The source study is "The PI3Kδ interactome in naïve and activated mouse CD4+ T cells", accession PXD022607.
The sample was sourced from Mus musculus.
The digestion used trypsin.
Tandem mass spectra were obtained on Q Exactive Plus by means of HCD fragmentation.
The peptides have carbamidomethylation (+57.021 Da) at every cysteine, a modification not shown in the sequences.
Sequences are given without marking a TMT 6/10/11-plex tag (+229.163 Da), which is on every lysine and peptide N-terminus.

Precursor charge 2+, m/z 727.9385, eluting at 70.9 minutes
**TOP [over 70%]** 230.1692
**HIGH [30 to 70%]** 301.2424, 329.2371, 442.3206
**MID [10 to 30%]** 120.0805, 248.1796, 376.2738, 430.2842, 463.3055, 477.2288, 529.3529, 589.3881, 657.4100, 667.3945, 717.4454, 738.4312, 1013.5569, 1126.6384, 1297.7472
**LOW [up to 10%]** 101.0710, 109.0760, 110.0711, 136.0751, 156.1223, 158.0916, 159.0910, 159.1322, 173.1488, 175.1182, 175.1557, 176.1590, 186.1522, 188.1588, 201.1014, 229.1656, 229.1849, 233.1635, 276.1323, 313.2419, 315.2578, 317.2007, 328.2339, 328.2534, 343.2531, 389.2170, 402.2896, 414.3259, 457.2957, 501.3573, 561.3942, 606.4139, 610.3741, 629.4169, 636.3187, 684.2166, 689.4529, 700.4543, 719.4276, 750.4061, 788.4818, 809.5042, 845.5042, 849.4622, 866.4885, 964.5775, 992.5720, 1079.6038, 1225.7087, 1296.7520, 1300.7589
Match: VIFQAGFSK
Conf.: 0.99
Molecular formula: C64[13C]8H113N13[15N]2O16
Monoisotopic mass: 1453.8699 Da
Precursor mass error: -5.1 ppm
Backbone bonds with an ion: 8 of 8
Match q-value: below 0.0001
Protein match: Protein phosphatase Slingshot homolog 2 (Ssh2, Q5SW75)
Measured neutral mass: 1453.862 Da
Stretches of unproven order: none
Fragment assignments: y1 +K = 376.2738, y2 +S = 463.3055, y3 +F = 610.3741, y4 +G = 667.3945, y5 +A = 738.4312, y6 +Q = 866.4885, y7 +F = 1013.5569, y8 +I = 1126.6384, b1 +V = 329.2371, b2 +I = 442.3206, b3 +F = 589.3881, b4 +Q = 717.4454, b5 +A = 788.4818, b6 +G = 845.5042, b7 +F = 992.5720, b8 +S = 1079.6038, y6-NH3 = 849.4622, a1 = 301.2424, a2 = 414.3259, a3 = 561.3942, a4 = 689.4529, a7 = 964.5775, precursor-NH3²⁺ = 719.4276, int FQ = 276.1323, int IFQ = 389.2170, Q immonium = 101.0710, F immonium = 120.0805, tag ion = 230.1692